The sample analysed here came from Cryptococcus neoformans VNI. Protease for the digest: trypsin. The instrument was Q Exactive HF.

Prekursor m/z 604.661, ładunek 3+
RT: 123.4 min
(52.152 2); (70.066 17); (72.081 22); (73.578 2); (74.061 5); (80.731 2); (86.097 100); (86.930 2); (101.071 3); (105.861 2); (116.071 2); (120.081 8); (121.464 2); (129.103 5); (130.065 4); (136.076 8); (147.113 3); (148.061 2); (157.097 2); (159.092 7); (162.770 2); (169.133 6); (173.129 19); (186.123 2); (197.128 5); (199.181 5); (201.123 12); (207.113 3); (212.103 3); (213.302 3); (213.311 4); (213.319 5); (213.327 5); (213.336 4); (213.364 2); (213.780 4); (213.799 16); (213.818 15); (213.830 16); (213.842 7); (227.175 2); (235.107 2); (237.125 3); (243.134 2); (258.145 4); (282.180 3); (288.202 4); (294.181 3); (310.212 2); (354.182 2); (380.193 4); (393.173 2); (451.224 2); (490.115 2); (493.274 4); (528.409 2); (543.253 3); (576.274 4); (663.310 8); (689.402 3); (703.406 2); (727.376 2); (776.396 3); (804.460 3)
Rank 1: FSPNPALPVIISAGWDK (good, 90%)
Mods: none; Elemental formula: C86H130N20O23; Theoretical neutral mass: 1810.9618 Da; Matched intensity: 62%; Backbone bonds with an ion: 7 of 16; Source protein: Guanine nucleotide-binding protein subunit beta-like protein (CNAG_05465, J9W3X8); Protein positions: 156-172; Organism: Cryptococcus neoformans; Precursor neutral mass: 1810.961 Da
Assignments: 70.066 immonium P, 72.081 immonium V, 74.061 y1 2+, 86.097 immonium L/I, 120.081 immonium F, 129.103 y1-H2O, 147.113 y1, 159.092 immonium W, 169.133 int PV-CO, 173.129 int IS-CO, 197.128 int PV, 199.181 int II-CO, 201.123 int IS, 207.113 a2, 212.103 int PN, 227.175 int II, 235.107 b2, 282.180 int PAL, 310.212 int LPV, 380.193 y7-NH3 2+, 493.274 int PNPAL, 543.253 b5, 576.274 y5, 663.310 y6, 727.376 b7, 776.396 y7